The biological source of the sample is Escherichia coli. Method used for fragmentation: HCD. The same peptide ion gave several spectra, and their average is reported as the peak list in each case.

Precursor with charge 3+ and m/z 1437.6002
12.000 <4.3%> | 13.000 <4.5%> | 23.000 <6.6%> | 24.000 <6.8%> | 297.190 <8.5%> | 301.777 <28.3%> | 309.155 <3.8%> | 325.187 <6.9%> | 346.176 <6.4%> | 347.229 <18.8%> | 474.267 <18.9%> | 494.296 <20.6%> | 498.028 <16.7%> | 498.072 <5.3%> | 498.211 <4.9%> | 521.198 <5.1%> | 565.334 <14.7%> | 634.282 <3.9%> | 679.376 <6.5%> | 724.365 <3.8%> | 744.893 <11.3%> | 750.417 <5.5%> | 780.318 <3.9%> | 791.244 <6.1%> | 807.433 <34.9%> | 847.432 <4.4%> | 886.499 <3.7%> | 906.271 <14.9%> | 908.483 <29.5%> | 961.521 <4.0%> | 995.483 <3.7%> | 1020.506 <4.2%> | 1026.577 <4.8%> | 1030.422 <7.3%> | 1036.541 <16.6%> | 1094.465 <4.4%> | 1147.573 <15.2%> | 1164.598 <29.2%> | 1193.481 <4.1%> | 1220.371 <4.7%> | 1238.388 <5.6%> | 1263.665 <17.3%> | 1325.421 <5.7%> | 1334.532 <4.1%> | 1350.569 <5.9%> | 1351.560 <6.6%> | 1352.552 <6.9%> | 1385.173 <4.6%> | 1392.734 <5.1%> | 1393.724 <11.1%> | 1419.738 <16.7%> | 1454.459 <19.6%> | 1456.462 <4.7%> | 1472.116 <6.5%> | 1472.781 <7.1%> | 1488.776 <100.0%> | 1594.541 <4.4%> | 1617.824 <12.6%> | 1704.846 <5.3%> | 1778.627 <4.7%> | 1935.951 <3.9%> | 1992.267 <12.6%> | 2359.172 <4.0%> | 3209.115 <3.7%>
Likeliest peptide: LNYQDYSYYSAPSC[+57.0215]GN[+0.9840]C[+57.0215]DDTC[+57.0215]ASEPGAVQQTGANAFLSK (fairly confident, 85%)
Mods: carbamidomethylation on C14, deamidation on N16, carbamidomethylation on C17 and carbamidomethylation on C21
Formula: C181H264N48O69S3
Share of listed intensity explained: 58%
Cleavages seen: 15 of 38
From protein: Iron-sulfur cluster assembly protein SufB (sufB, P77522)
Position in protein: 83-121
Order not shown by the fragments: L1-D5, Y6-A11, P12-A22, P25-A27, L37-K39
Ion assignments: {"internal-PGAV": 325.187, "y3": 347.229, "y4": 494.296, "internal-NYQD": 521.198, "y5": 565.334, "b5": 634.282, "y6": 679.376, "y15^2": 744.893, "y7": 750.417, "b6-17": 780.318, "y8": 807.433, "y9": 908.483, "b8-17": 1030.422, "y10": 1036.541, "y11-17": 1147.573, "y11": 1164.598, "b9-17": 1193.481, "y12": 1263.665, "b11-18": 1350.569, "b11-17": 1351.560, "b11-17+i": 1352.552, "y28^2": 1472.116, "y15": 1488.776, "y16": 1617.824, "y17": 1704.846}